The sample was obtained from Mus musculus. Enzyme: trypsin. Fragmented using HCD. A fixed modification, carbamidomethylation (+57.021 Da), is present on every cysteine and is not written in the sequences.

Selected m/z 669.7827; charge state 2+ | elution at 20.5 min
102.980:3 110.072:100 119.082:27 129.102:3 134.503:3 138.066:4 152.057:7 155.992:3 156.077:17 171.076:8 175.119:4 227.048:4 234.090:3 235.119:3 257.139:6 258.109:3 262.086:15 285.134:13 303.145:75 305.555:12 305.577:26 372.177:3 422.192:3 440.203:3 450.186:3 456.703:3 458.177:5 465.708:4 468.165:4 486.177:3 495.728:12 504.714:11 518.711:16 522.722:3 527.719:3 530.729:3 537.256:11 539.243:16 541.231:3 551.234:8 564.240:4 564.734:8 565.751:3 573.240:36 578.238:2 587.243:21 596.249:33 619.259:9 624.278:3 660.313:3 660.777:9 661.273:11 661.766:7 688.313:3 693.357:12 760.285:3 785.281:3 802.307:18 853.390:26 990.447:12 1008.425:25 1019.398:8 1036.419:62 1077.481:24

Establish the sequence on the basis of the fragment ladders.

In neutral form, the 2+ precursor at m/z 669.7827 has a mass of 1337.551 Da.

y series, reading in from the C-terminus, initial value water plus a proton (19.018):
y2 303.145: +284.127 = a gap that may be F + H (this step gives no order)
y3 440.203: +137.058 = H
y4 537.256: +97.053 = P
y5 693.357: +156.101 = R
y6 853.390: +160.033 = C(+57.02)
y7 990.447: +137.057 = H
y8 1077.481: +87.034 = S
Last y -> MH+ (whole peptide): 261.08 = a gap that may be C(+57.02) + T, or M(+15.99) + N (this step gives no order)

Stepping through the b ions from the N-terminus, beginning from a proton (1.007):
b2 262.086: +261.079 = a gap that may be C(+57.02) + T, or M(+15.99) + N (this step gives no order)
b4 486.177: +224.091 = a gap that may be H + S (this step gives no order)
b6 802.307: +316.130 = a gap that may be C(+57.02) + R (this step gives no order)
b8 1036.419: +234.112 = a gap that may be A + Y, or F + S, or H + P (this step gives no order)
Step from the final b ion to the whole peptide (MH+ - H2O): 284.13 = a gap that may be F + H (this step gives no order)

So far the sequence reads [gap 261.079]SHCRPH[gap 284.127], with masses in place of the unread parts.

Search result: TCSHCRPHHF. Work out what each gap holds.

TC[+57.0215] accounts for the 261.079 gap (calc. 261.078).
HF accounts for the 284.127 gap (calc. 284.127).
Whole peptide: calculated 1337.551 Da, measured 1337.551.

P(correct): 99%
Labelled peaks:
  110.072 imm. H
  234.090 a(2)
  235.119 int. PH
  262.086 b(2)
  285.134 y(2)-H2O
  303.145 y(2)
  372.177 int. PHH
  422.192 y(3)-H2O
  440.203 y(3)
  450.186 b(7)++
  468.165 b(4)-H2O
  486.177 b(4)
  495.728 y(7)++
  518.711 b(8)++
  530.729 y(8)-NH3++
  537.256 y(4)
  539.243 y(8)++
  541.231 int. SHCR
  578.238 b(9)-H2O++
  587.243 b(9)++
  619.259 y(9)++
  660.777 p-H2O++
  661.273 p-NH3++
  693.357 y(5)
  785.281 b(6)-NH3
  802.307 b(6)
  853.390 y(6)
  990.447 y(7)
  1008.425 a(8)
  1019.398 b(8)-NH3
  1036.419 b(8)
  1077.481 y(8)